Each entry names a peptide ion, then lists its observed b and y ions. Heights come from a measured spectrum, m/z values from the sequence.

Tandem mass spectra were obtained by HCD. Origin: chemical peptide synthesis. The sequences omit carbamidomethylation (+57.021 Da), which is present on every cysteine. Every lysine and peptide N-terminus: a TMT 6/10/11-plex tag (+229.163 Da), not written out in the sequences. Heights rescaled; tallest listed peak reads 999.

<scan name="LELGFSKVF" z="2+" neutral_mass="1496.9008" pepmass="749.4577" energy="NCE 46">
<peaks>
  <p mz="343.2543" intensity="539" label="b1"/>
  <p mz="472.2969" intensity="999" label="b2"/>
  <p mz="585.3809" intensity="240" label="b3"/>
  <p mz="617.3840" intensity="20" label="b7^2"/>
  <p mz="622.4125" intensity="80" label="y3"/>
  <p mz="642.4024" intensity="410" label="b4"/>
  <p mz="709.4446" intensity="100" label="y4"/>
  <p mz="789.4708" intensity="160" label="b5"/>
  <p mz="856.5130" intensity="30" label="y5"/>
  <p mz="876.5028" intensity="80" label="b6"/>
  <p mz="913.5345" intensity="70" label="y6"/>
  <p mz="1026.6185" intensity="30" label="y7"/>
  <p mz="1155.6611" intensity="20" label="y8"/>
</peaks>
</scan>

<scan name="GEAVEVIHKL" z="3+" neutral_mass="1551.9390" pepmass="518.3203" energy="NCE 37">
<peaks>
  <p mz="132.1019" intensity="40" label="y1"/>
  <p mz="313.7130" intensity="410" label="y3^2"/>
  <p mz="370.2550" intensity="80" label="y4^2"/>
  <p mz="416.2343" intensity="90" label="b2"/>
  <p mz="487.2714" intensity="290" label="b3"/>
  <p mz="489.3598" intensity="669" label="y2"/>
  <p mz="532.8005" intensity="30" label="b8^2"/>
  <p mz="569.3633" intensity="30" label="y8^2"/>
  <p mz="586.3398" intensity="360" label="b4"/>
  <p mz="626.4187" intensity="629" label="y3"/>
  <p mz="715.3824" intensity="999" label="b5"/>
  <p mz="739.5027" intensity="200" label="y4"/>
  <p mz="814.4508" intensity="579" label="b6"/>
  <p mz="838.5712" intensity="30" label="y5"/>
  <p mz="927.5349" intensity="220" label="b7"/>
  <p mz="967.6138" intensity="30" label="y6"/>
</peaks>
</scan>

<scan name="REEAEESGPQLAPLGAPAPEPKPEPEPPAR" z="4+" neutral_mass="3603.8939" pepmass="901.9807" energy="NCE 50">
<peaks>
  <p mz="172.1080" intensity="80" label="y3^2"/>
  <p mz="175.1190" intensity="270" label="y1"/>
  <p mz="193.6393" intensity="20" label="b1^2"/>
  <p mz="246.1561" intensity="30" label="y2"/>
  <p mz="258.1606" intensity="30" label="b2^2"/>
  <p mz="322.6819" intensity="130" label="b3^2"/>
  <p mz="343.2088" intensity="70" label="y3"/>
  <p mz="358.2004" intensity="30" label="b4^2"/>
  <p mz="422.7217" intensity="190" label="b5^2"/>
  <p mz="440.2616" intensity="999" label="y4"/>
  <p mz="487.2430" intensity="230" label="b6^2"/>
  <p mz="515.3139" intensity="50" label="b2"/>
  <p mz="530.7590" intensity="160" label="b7^2"/>
  <p mz="559.2698" intensity="320" label="b8^2"/>
  <p mz="607.7961" intensity="140" label="b9^2"/>
  <p mz="644.3565" intensity="120" label="b3"/>
  <p mz="666.3569" intensity="260" label="y6"/>
  <p mz="671.8254" intensity="180" label="b10^2"/>
  <p mz="673.8851" intensity="90" label="y10^2"/>
  <p mz="715.3936" intensity="60" label="b4"/>
  <p mz="728.3675" intensity="20" label="b11^2"/>
  <p mz="786.9328" intensity="20" label="y12^2"/>
  <p mz="844.4362" intensity="150" label="b5"/>
  <p mz="892.4523" intensity="160" label="y8"/>
  <p mz="973.4788" intensity="130" label="b6"/>
  <p mz="1060.5109" intensity="70" label="b7"/>
  <p mz="1117.5323" intensity="200" label="b8"/>
  <p mz="1214.5851" intensity="20" label="b9"/>
  <p mz="1342.6437" intensity="30" label="b10"/>
  <p mz="1346.7629" intensity="60" label="y10"/>
  <p mz="1572.8583" intensity="20" label="y12"/>
</peaks>
</scan>

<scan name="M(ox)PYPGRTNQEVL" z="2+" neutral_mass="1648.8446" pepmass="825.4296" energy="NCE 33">
<peaks>
  <p mz="132.1019" intensity="20" label="y1"/>
  <p mz="231.1703" intensity="60" label="y2"/>
  <p mz="377.2056" intensity="849" label="b1"/>
  <p mz="474.2584" intensity="50" label="b2"/>
  <p mz="488.2715" intensity="20" label="y4"/>
  <p mz="507.2724" intensity="20" label="y9^2"/>
  <p mz="524.7760" intensity="10" label="b7^2"/>
  <p mz="581.7975" intensity="30" label="b8^2"/>
  <p mz="637.3217" intensity="310" label="b3"/>
  <p mz="645.8267" intensity="50" label="b9^2"/>
  <p mz="710.3480" intensity="400" label="b10^2"/>
  <p mz="759.8823" intensity="290" label="b11^2"/>
  <p mz="859.4632" intensity="20" label="y7"/>
  <p mz="916.4847" intensity="30" label="y8"/>
  <p mz="1013.5374" intensity="250" label="y9"/>
  <p mz="1176.6007" intensity="40" label="y10"/>
  <p mz="1273.6536" intensity="999" label="y11"/>
</peaks>
</scan>

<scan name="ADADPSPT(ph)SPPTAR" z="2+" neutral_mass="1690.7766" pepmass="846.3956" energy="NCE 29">
<peaks>
  <p mz="175.1190" intensity="30" label="y1"/>
  <p mz="246.1561" intensity="20" label="y2"/>
  <p mz="301.2073" intensity="40" label="b1"/>
  <p mz="416.2343" intensity="120" label="b2"/>
  <p mz="444.2565" intensity="20" label="y4"/>
  <p mz="487.2714" intensity="30" label="b3"/>
  <p mz="541.3093" intensity="240" label="y5"/>
  <p mz="602.2983" intensity="999" label="b4"/>
  <p mz="628.3413" intensity="220" label="y6"/>
  <p mz="786.3831" intensity="70" label="b6"/>
  <p mz="906.4081" intensity="10" label="y8"/>
  <p mz="1090.4929" intensity="190" label="y10"/>
</peaks>
</scan>

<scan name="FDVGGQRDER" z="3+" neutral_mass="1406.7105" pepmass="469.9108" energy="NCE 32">
<peaks>
  <p mz="175.1190" intensity="220" label="y1"/>
  <p mz="288.1484" intensity="10" label="y4^2"/>
  <p mz="304.1616" intensity="999" label="y2"/>
  <p mz="377.2386" intensity="50" label="b1"/>
  <p mz="409.1992" intensity="20" label="y7^2"/>
  <p mz="419.1885" intensity="50" label="y3"/>
  <p mz="458.7334" intensity="519" label="y8^2"/>
  <p mz="492.2656" intensity="719" label="b2"/>
  <p mz="495.2719" intensity="50" label="b7^2"/>
  <p mz="516.2469" intensity="30" label="y9^2"/>
  <p mz="552.7854" intensity="819" label="b8^2"/>
  <p mz="591.3340" intensity="80" label="b3"/>
  <p mz="617.3067" intensity="100" label="b9^2"/>
  <p mz="648.3555" intensity="70" label="b4"/>
  <p mz="705.3769" intensity="50" label="b5"/>
  <p mz="760.3696" intensity="10" label="y6"/>
  <p mz="833.4355" intensity="20" label="b6"/>
</peaks>
</scan>

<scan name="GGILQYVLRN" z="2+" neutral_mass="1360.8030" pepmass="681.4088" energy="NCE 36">
<peaks>
  <p mz="133.0608" intensity="20" label="y1"/>
  <p mz="287.1917" intensity="150" label="b1"/>
  <p mz="289.1619" intensity="120" label="y2"/>
  <p mz="344.2131" intensity="190" label="b2"/>
  <p mz="402.2459" intensity="110" label="y3"/>
  <p mz="457.2972" intensity="490" label="b3"/>
  <p mz="501.3144" intensity="100" label="y4"/>
  <p mz="570.3813" intensity="400" label="b4"/>
  <p mz="615.3820" intensity="410" label="b9^2"/>
  <p mz="664.3777" intensity="150" label="y5"/>
  <p mz="698.4398" intensity="999" label="b5"/>
  <p mz="792.4363" intensity="140" label="y6"/>
  <p mz="861.5032" intensity="500" label="b6"/>
  <p mz="905.5203" intensity="150" label="y7"/>
  <p mz="960.5716" intensity="250" label="b7"/>
  <p mz="1018.6044" intensity="40" label="y8"/>
  <p mz="1073.6556" intensity="60" label="b8"/>
  <p mz="1075.6259" intensity="80" label="y9"/>
</peaks>
</scan>